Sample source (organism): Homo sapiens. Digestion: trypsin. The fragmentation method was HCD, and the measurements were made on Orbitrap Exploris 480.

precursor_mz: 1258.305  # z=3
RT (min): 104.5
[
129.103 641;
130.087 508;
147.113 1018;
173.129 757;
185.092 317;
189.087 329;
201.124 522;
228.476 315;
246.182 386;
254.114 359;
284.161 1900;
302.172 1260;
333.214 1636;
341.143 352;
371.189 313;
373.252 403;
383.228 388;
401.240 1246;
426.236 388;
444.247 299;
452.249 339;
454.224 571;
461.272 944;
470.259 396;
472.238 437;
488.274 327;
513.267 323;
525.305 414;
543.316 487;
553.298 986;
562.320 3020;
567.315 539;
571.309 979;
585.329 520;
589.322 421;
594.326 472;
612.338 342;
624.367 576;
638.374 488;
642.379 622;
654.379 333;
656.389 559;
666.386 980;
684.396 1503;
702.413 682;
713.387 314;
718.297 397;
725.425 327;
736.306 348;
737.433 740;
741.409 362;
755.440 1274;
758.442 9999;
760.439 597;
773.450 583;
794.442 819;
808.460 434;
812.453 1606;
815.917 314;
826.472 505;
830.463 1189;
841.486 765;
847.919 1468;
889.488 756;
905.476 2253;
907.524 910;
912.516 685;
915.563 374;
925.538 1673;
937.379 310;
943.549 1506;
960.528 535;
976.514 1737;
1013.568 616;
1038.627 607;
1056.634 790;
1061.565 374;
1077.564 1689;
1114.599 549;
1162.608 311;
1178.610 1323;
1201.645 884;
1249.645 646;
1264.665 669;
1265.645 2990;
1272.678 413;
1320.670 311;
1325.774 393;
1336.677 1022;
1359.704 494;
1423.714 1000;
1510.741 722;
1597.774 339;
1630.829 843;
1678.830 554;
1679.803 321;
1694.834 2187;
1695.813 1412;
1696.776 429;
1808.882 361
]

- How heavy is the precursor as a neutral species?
  The neutral mass is 3771.893 Da, from (m/z − 1.00728) × 3.

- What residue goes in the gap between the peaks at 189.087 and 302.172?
  A residue mass of 113.084, that of leucine or isoleucine (L/I), matches the observed gap of 113.085.

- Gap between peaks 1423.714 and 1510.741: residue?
  The observed gap, 87.027, agrees with the residue mass of serine (S), 87.032.

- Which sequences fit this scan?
  TSLVSTIAGILSTVTTSSSGTNPSSSASTTAM[Oxidation]PVTQSVK 99%

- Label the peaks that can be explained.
  y1	147.113
y2	246.182
y3	333.214
y4	461.272
y5	562.320
y7	758.442
y8	905.476
y9	976.514
y10	1077.564
y11	1178.610
y12	1265.645
y13	1336.677
y14	1423.714
y15	1510.741
y16	1597.774
y17	1694.834
y17²⁺	847.919
y18	1808.882
b2	189.087
b3	302.172
b4	401.240
b5	488.274
b6	589.322
b9	830.463
b10	943.549
b11	1056.634
y1-H2O	129.103
y1-NH3	130.087
y4-NH3	444.247
y7-NH3	741.409
y9-CH4SO	912.516
y10-CH4SO	1013.568
y12-CH4SO	1201.645
y13-CH4SO	1272.678
y17-CH4SO	1630.829
y17-CH4SO²⁺	815.917
b3-H2O	284.161
b4-H2O	383.228
b5-H2O	470.259
b6-H2O	571.309
b7-H2O	684.396
b9-H2O	812.453
b10-H2O	925.538
b11-H2O	1038.627
b14-H2O	1325.774
int SL-CO	173.129
int PS	185.092
int SL	201.124
int PVTQ	426.236
int PVTQS	513.267
int PVTQSV	612.338

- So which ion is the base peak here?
  m/z 758.442 corresponds to y7, i.e. the last 7 residues (PVTQSVK), charge 1+.

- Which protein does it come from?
  Vascular endothelial zinc finger 1 (VEZF1, Q14119), residues 126 to 164.

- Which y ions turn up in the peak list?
  y1, y2, y3, y4, y5, y7, y8, y9, y10, y11, y12, y13, y14, y15, y16, y17 and y18.